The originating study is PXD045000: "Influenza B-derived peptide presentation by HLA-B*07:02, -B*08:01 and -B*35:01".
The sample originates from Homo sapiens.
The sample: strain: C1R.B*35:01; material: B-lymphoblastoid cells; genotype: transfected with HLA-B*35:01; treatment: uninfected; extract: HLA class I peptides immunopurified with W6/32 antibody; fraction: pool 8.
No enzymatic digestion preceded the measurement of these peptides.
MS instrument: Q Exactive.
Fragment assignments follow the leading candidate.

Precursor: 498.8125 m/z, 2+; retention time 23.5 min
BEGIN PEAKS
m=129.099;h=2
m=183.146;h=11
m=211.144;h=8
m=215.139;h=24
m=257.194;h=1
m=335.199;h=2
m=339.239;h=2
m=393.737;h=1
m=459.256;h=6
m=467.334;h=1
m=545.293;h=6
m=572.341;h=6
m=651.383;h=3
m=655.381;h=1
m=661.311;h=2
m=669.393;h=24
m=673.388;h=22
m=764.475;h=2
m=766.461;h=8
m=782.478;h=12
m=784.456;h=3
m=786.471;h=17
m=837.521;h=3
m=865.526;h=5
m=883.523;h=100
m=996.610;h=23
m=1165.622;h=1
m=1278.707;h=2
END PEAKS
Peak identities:
215.139,y2
545.293,y5
673.388,y6
786.471,y7
393.737,y7++
883.523,y8
211.144,b2
782.478,b7
655.381,y6-H2O
996.610,parent
257.194,internal KK
339.239,internal PIK
459.256,internal KKSD
467.334,internal PIKK
669.393,internal PIKKSD
Shortlist:
  IPIKKSDPV [99%]
PTMs: none; Formula: C46H81N11O13; Calculated mass: 995.6015 Da; Precursor mass error: +8.9 ppm; Bond coverage: 5 of 8; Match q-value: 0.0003; Source protein: Elongation factor 2 (EEF2, P13639); Position in protein: 568-576; Taxon: Homo sapiens; Observed mass: 995.610 Da